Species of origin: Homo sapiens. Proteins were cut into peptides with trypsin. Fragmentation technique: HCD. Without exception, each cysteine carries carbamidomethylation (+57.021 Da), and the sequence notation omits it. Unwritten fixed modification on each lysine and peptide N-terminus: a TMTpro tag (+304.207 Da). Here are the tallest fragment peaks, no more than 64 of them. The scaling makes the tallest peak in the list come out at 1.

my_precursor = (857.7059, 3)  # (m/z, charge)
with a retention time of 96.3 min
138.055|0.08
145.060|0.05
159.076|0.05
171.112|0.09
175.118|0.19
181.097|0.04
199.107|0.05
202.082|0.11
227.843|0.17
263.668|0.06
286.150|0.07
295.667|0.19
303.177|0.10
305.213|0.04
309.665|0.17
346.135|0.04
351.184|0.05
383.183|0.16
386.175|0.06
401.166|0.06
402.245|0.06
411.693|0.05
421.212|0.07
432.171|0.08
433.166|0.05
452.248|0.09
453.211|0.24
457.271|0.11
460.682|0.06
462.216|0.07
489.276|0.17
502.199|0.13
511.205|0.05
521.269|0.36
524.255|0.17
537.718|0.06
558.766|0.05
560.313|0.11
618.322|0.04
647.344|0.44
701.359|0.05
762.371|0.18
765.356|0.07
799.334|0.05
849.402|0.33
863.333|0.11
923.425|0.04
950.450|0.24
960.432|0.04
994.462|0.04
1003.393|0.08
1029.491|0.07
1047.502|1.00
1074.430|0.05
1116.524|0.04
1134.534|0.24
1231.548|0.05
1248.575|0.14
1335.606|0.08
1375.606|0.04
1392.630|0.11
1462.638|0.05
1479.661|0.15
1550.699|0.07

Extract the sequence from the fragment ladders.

The precursor ion (m/z 857.7059, charge 3+) has a neutral mass of 2570.096 Da.

The y ions, taken from the C-terminus, build up from water plus a proton (19.018):
y1 175.118: +156.100 = R
y2 303.177: +128.059 = Q
y3 402.245: +99.068 = V
y4 489.276: +87.031 = S
y5 560.313: +71.037 = A
y6 647.344: +87.031 = S
y7 762.371: +115.027 = D
y8 849.402: +87.031 = S
y9 950.450: +101.048 = T
y10 1047.502: +97.052 = P
y11 1134.534: +87.032 = S
y12 1248.575: +114.041 = N
y13 1335.606: +87.031 = S
y14 1392.630: +57.024 = G
y15 1479.661: +87.031 = S
y16 1550.699: +71.038 = A
Remaining mass between the last y ion and MH+: 1020.40 = an open gap

b series, read from the N-terminus, beginning at a proton (1.007):
b1 452.248: +451.241 = M(+15.99) with the terminal +304.21
b ion 863.333: +411.085 = an open gap

Across the two ladders, b 863.333 to the complement of y 1550.699: 158.08 = a mass that would fit A + S, or G + T

Partial sequence: M[+15.9949]{411.085}{158.08}ASGSNSPTSDSASVQR.

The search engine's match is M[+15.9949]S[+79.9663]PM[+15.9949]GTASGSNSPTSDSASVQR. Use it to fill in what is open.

The gap of 411.085 is S[+79.9663]PM[+15.9949], calculated 411.087.
The gap of 158.08 is GT, calculated 158.069.
Peptide mass: 2570.095 Da (calculated).

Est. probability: 99%
Peak annotations:
1047.50,y10+
647.34,y6+
521.27,b2-H3PO4+
849.40,y8+
1134.53,y11+
950.45,y9+
175.12,y1+
762.37,y7+
489.28,y4+
524.26,y10++
1479.66,y15+
1248.58,y12+
863.33,b4+
202.08,int. SN
1392.63,y14+
560.31,y5+
303.18,y2+
452.25,b1+
171.11,int. PT-CO
1003.39,b6-H2O+
1335.61,y13+
1550.70,y16+
1029.49,y10-H2O+
765.36,b4-H3PO4+
286.15,y2-NH3+
402.25,y3+
401.17,int. PTSD
1231.55,y12-NH3+
159.08,int. GT
1074.43,b7-H2O+
199.11,int. PT
1462.64,y15-NH3+
558.77,y11-H2O++
799.33,b4-CH4SO+
145.06,int. SG
923.43,b6-H3PO4+
994.46,b7-H3PO4+
346.14,int. SGSN
181.10,int. PT-H2O
1116.52,y11-H2O+
1375.61,y14-NH3+
618.32,b3-H3PO4+
305.21,cleaved tag